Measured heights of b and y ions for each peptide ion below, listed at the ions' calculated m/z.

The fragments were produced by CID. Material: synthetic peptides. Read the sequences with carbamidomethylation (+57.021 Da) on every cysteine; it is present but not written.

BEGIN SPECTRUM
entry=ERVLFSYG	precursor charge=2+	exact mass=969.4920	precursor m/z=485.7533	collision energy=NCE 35
|| ProductMz || height % || ion ||
|| 239.103 || 33 || y(2)+ ||
|| 286.151 || 5 || b(2)+ ||
|| 326.135 || 23 || y(3)+ ||
|| 366.706 || 3 || b(6)++ ||
|| 385.219 || 4 || b(3)+ ||
|| 448.237 || 100 || b(7)++ ||
|| 473.203 || 23 || y(4)+ ||
|| 498.303 || 27 || b(4)+ ||
|| 586.287 || 4 || y(5)+ ||
|| 645.372 || 37 || b(5)+ ||
|| 685.356 || 4 || y(6)+ ||
|| 732.404 || 43 || b(6)+ ||
|| 895.467 || 1 || b(7)+ ||
END SPECTRUM

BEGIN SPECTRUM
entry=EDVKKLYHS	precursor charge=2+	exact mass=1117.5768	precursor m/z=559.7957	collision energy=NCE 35
|| ProductMz || height % || ion ||
|| 243.109 || 6 || y(2)+ ||
|| 245.077 || 4 || b(2)+ ||
|| 300.671 || 3 || b(5)++ ||
|| 344.145 || 2 || b(3)+ ||
|| 357.213 || 3 || b(6)++ ||
|| 388.227 || 7 || y(6)++ ||
|| 406.172 || 6 || y(3)+ ||
|| 437.761 || 86 || y(7)++ ||
|| 472.240 || 10 || b(4)+ ||
|| 495.274 || 12 || y(8)++ ||
|| 507.274 || 100 || b(8)++ ||
|| 519.256 || 15 || y(4)+ ||
|| 600.335 || 2 || b(5)+ ||
|| 647.351 || 22 || y(5)+ ||
|| 713.419 || 4 || b(6)+ ||
|| 775.446 || 13 || y(6)+ ||
|| 874.515 || 4 || y(7)+ ||
|| 876.483 || 7 || b(7)+ ||
END SPECTRUM

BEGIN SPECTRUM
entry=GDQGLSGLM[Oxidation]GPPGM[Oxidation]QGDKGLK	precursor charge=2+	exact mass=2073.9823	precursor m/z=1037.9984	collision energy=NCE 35
|| ProductMz || height % || ion ||
|| 445.313 || 33 || y(4)+ ||
|| 617.362 || 7 || y(6)+ ||
|| 728.357 || 13 || b(8)+ ||
|| 759.376 || 13 || y(15)++ ||
|| 802.892 || 20 || y(16)++ ||
|| 859.434 || 7 || y(17)++ ||
|| 875.393 || 13 || b(9)+ ||
|| 887.945 || 27 || y(18)++ ||
|| 932.414 || 87 || b(10)+ ||
|| 949.477 || 7 || y(9)+ ||
|| 951.974 || 100 || y(19)++ ||
|| 964.946 || 33 || b(20)++ ||
|| 1029.467 || 7 || b(11)+ ||
|| 1046.530 || 7 || y(10)+ ||
|| 1143.583 || 47 || y(11)+ ||
|| 1200.604 || 67 || y(12)+ ||
|| 1347.640 || 27 || y(13)+ ||
|| 1517.745 || 13 || y(15)+ ||
|| 1604.777 || 13 || y(16)+ ||
|| 1630.684 || 33 || b(17)+ ||
END SPECTRUM

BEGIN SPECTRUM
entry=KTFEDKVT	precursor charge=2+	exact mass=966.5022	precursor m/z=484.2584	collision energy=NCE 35
|| ProductMz || height % || ion ||
|| 219.134 || 8 || y(2)+ ||
|| 230.150 || 4 || b(2)+ ||
|| 347.229 || 7 || y(3)+ ||
|| 369.687 || 1 || y(6)++ ||
|| 375.195 || 2 || b(6)++ ||
|| 377.218 || 2 || b(3)+ ||
|| 420.211 || 1 || y(7)++ ||
|| 424.729 || 100 || b(7)++ ||
|| 462.256 || 14 || y(4)+ ||
|| 506.261 || 7 || b(4)+ ||
|| 591.298 || 3 || y(5)+ ||
|| 621.288 || 13 || b(5)+ ||
|| 738.367 || 17 || y(6)+ ||
|| 749.383 || 37 || b(6)+ ||
|| 839.415 || 36 || y(7)+ ||
|| 848.451 || 10 || b(7)+ ||
END SPECTRUM